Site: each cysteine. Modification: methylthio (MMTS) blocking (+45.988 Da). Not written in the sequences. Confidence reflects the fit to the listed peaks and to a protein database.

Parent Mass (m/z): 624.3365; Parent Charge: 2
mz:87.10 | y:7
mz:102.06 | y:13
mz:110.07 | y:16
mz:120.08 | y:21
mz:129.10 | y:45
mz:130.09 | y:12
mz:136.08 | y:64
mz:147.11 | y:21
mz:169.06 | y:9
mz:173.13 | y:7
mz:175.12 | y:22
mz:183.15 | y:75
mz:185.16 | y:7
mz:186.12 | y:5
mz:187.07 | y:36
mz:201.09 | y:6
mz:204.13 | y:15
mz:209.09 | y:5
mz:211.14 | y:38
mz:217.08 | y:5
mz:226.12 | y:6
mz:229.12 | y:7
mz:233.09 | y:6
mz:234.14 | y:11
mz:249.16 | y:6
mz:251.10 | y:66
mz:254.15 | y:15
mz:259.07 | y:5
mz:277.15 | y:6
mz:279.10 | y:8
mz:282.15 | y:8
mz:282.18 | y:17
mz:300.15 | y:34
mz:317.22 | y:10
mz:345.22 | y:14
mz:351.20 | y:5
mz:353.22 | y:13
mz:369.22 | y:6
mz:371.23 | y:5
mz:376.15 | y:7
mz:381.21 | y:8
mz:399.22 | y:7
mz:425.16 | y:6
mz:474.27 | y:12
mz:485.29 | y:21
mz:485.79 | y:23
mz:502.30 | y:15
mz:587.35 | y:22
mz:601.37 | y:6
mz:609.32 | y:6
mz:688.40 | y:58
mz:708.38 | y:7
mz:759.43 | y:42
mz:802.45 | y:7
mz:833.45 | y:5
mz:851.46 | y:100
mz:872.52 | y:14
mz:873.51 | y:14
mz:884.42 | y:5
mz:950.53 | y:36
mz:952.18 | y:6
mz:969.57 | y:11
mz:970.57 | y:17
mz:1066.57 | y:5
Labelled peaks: 147.11: y1; 204.13: y2; 317.22: y3; 502.30: y5; 601.37: y6; 688.40: y7; 759.43: y8; 872.52: y9; 969.57: y10; 485.29: y10++; 279.10: b2; 376.15: b3; 129.10: y1-H2O; 130.09: y1-NH3; 186.12: y2-H2O; 251.10: a2; 282.18: internal PLA; 369.22: internal PLAS; 371.23: internal LASV; 136.08: imm. Y; 485.79: y10++ isotope
ID: DYPLASVGQLGK
Confidence: confident
Modifications: none
Formula: C56H90N14O18
Precursor error: +2.2 ppm
Matched intensity: 41%
Cleavages seen: 9 of 11
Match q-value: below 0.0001
Measured neutral mass: 1246.658 Da
Order not fixed by the main ion series: D1-Y2, G8-Q9

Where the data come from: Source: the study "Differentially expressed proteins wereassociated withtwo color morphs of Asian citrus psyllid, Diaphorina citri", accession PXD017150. Organism(s): Diaphorina citri. Digestion: trypsin. What were the spectra measured on? Q Exactive.